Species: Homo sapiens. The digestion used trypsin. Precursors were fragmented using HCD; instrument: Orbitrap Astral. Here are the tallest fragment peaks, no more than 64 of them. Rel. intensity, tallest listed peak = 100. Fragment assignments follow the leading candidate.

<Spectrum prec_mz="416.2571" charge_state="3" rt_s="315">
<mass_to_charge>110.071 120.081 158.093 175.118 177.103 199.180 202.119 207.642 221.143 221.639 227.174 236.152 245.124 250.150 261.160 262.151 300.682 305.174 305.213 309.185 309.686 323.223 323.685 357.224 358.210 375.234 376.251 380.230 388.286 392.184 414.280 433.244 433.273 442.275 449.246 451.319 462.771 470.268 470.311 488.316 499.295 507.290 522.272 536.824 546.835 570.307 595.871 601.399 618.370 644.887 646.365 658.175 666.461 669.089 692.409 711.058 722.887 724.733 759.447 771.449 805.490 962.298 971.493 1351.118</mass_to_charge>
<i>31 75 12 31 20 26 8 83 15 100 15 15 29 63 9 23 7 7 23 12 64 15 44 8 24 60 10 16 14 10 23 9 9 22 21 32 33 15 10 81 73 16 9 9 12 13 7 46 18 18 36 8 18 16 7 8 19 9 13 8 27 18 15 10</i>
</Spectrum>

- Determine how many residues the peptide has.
  It has 8 residues.

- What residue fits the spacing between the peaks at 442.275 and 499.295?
  Between the peaks lies a gap of 57.020, matching glycine (G), for which the residue mass is 57.021.

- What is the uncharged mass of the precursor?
  It comes to 1245.749 Da, via (m/z − 1.00728) × 3.

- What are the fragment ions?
  175.118 y1
262.151 y2
375.234 y3
488.316 y4
601.399 y5
805.490 y7
442.275 b1
221.639 b1^2
499.295 b2
250.150 b2^2
646.365 b3
323.685 b3^2
759.447 b4
380.230 b4^2
536.824 b7^2
158.093 y1-NH3
245.124 y2-NH3
357.224 y3-H2O
358.210 y3-NH3
470.311 y4-H2O
236.152 y4-NH3^2
414.280 a1
618.370 a3
199.180 internal LI-CO
227.174 internal LI
261.160 internal FL
110.071 Imm-H
120.081 Imm-F
305.213 whole tag

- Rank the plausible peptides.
  #1 [+304.2071]-HGFLILSR (0.99)

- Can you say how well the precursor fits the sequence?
  m/z calculated: 416.2579. Resulting error: -1.9 ppm.

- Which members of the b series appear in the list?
  b1, b2, b3, b4 and b7.